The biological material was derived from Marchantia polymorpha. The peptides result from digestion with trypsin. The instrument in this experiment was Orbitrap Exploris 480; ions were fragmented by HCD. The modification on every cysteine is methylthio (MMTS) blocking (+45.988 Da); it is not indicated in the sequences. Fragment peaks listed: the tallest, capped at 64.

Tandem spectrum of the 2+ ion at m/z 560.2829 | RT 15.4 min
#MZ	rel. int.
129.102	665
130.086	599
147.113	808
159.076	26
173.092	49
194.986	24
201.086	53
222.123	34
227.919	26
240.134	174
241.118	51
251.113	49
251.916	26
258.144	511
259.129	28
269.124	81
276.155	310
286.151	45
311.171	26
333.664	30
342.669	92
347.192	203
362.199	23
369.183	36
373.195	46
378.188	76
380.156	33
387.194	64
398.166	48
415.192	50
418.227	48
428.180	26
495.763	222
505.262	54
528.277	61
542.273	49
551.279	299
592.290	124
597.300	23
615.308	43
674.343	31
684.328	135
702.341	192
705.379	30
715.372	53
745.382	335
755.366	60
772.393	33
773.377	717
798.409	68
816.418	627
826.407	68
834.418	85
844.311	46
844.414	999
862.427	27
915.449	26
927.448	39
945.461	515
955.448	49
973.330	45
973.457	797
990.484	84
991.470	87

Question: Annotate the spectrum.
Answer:
m/z 147.11: y1
m/z 276.16: y2
m/z 347.19: y3
m/z 418.23: y4
m/z 505.26: y5
m/z 592.29: y6
m/z 705.38: y7
m/z 834.42: y8
m/z 495.76: y9++
m/z 286.15: b2
m/z 415.19: b3
m/z 528.28: b4
m/z 615.31: b5
m/z 702.34: b6
m/z 773.38: b7
m/z 387.19: b7++
m/z 844.41: b8
m/z 973.46: b9
m/z 129.10: y1-H2O
m/z 130.09: y1-NH3
m/z 258.14: y2-H2O
m/z 259.13: y2-NH3
m/z 269.12: b2-NH3
m/z 398.17: b3-NH3
m/z 597.30: b5-H2O
m/z 684.33: b6-H2O
m/z 342.67: b6-H2O++
m/z 755.37: b7-H2O
m/z 378.19: b7-H2O++
m/z 826.41: b8-H2O
m/z 955.45: b9-H2O
m/z 674.34: a6
m/z 745.38: a7
m/z 816.42: a8
m/z 945.46: a9
m/z 551.28: precursor-H2O++
m/z 159.08: internal SA
m/z 173.09: internal AE-CO
m/z 201.09: internal AE

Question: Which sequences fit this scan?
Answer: EREISSAAEK, probability 0.99

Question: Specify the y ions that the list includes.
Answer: y1, y2, y3, y4, y5, y6, y7, y8 and y9.